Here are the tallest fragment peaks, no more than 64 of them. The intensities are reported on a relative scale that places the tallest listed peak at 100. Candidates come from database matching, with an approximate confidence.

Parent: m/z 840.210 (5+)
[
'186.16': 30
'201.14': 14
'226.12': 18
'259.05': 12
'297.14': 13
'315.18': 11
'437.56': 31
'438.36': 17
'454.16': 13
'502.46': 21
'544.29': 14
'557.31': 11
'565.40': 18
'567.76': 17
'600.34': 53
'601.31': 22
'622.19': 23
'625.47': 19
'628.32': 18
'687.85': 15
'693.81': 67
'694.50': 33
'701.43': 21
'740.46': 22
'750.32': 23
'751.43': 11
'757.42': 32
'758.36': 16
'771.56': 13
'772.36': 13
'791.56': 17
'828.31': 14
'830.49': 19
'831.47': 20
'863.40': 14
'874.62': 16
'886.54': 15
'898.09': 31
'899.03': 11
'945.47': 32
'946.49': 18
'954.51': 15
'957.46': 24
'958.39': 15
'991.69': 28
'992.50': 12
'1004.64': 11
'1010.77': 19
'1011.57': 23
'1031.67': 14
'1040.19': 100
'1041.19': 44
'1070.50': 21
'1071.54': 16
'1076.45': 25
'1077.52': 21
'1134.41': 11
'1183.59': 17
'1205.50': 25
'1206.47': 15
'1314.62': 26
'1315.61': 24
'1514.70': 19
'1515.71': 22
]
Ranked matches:
1) GKEELAEAEIIKDSPDS[+79.9663]PEPPNKKPLVEMDETPQVEK (0.65)
2) GKEELAEAEIIKDS[+79.9663]PDSPEPPNKKPLVEMDETPQVEK (0.30)
From protein: Integrator complex subunit 13 (INTS13, Q9NVM9)
Species: Homo sapiens
Assigned peaks, assuming the first: 186.16: b2, 297.14: b3-H2O, 315.18: b3, 557.31: b5, 600.34: y5, 601.31: y5 isotope, 628.32: b6, 693.81: y18^3, 701.43: y6, 757.42: b7, 758.36: b7 isotope, 828.31: b8, 830.49: y7, 863.40: b16^2 or y22^3, 898.09: b17-H3PO4^2, 945.47: y8, 957.46: b9, 958.39: b9 isotope, 991.69: y17^2, 1040.19: y18^2, 1070.50: b10, 1071.54: b10 isotope, 1076.45: y9, 1077.52: y9 isotope, 1183.59: b11, 1205.50: y10, 1206.47: y10 isotope, 1514.70: y13

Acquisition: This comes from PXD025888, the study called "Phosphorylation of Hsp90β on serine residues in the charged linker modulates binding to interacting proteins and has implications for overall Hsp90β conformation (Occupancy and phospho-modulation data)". The origin of the sample is Homo sapiens. MS used: Orbitrap Fusion. Fragment masses are of low resolution, good to about 0.5 m/z.